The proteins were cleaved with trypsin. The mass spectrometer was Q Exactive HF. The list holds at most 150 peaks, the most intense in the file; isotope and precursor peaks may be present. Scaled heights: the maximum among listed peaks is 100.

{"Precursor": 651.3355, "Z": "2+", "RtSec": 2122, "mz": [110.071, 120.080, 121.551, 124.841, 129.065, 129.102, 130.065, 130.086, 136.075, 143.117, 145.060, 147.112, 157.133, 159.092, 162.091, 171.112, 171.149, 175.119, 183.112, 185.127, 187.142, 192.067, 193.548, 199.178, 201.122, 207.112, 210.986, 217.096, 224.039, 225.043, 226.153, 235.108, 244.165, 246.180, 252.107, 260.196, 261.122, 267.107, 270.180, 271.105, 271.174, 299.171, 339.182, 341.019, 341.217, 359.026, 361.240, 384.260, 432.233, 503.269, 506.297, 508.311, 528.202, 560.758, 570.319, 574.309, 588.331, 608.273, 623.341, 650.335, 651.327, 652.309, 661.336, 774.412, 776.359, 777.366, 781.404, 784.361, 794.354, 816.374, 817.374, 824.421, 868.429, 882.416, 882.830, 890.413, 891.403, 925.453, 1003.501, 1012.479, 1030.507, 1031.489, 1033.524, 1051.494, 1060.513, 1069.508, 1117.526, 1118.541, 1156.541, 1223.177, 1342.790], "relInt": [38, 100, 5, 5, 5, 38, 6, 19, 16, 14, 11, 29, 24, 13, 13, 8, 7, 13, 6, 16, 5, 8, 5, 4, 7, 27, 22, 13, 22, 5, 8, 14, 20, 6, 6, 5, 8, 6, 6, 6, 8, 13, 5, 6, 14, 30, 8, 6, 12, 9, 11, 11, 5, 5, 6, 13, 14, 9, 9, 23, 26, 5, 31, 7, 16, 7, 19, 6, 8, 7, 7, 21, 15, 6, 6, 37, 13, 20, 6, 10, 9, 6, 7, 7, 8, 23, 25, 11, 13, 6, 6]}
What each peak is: 175.119: y1 | 432.233: y3 | 503.269: y4 | 574.309: y5 | 661.336: y6 | 776.359: y7 | 890.413: y8 | 1003.501: y9 | 1060.513: y10 | 1117.526: y11 | 185.127: b2 | 299.171: b4 | 157.133: a2 | 271.174: a4 | 651.327: prec^2 | 159.092: W immonium | 777.366: y7+i
Interpretation: LAGGLNDSAAAWR [99%]
PTMs: none
Elemental formula: C56H88N18O18
Calculated monoisotopic mass: 1300.6524 Da
Precursor mass error: +3.1 ppm
Share of listed intensity explained: 23%
Cleavages seen: 10 of 12
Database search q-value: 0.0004
Neutral mass: 1300.656 Da